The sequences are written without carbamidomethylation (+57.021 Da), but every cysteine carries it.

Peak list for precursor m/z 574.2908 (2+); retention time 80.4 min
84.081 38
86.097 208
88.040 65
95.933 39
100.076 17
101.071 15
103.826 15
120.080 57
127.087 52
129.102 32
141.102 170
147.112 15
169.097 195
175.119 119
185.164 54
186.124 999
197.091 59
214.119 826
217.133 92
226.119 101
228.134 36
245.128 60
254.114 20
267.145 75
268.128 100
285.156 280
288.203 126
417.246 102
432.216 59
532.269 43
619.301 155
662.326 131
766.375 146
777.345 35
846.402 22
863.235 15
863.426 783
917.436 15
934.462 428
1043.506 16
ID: NVAPFSDELR
Confidence: 99%
Next best: none in contention
Mods: none; Chemical formula: C50H78N14O17; Error: +0.1 ppm; Backbone bonds with an ion: 8 of 9; Observed mass: 1146.567 Da; Stretches of unproven order: N1-V2
Peak annotations: {"86.097": "immonium L/I", "88.040": "immonium D", "120.080": "immonium F", "141.102": "internal-AP-CO", "169.097": "internal-AP", "175.119": "y1", "186.124": "a2", "197.091": "b2-NH3", "214.119": "b2", "217.133": "internal-PF-CO", "245.128": "internal-PF", "267.145": "b3-H2O", "268.128": "b3-NH3", "285.156": "b3", "288.203": "y2", "417.246": "y3", "432.216": "y7++", "532.269": "y4", "619.301": "y5", "766.375": "y6", "846.402": "y7-NH3", "863.426": "y7", "917.436": "y8-NH3", "934.462": "y8"}

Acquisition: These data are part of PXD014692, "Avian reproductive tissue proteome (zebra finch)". In terms of species, the sample is from Taeniopygia guttata. Recorded for this sample: run type: fraction series; extract: RIPA buffer protein extract, SDS-PAGE in-gel tryptic digest. Protease used: trypsin. The spectra come from Q Exactive, and fragmentation was by HCD.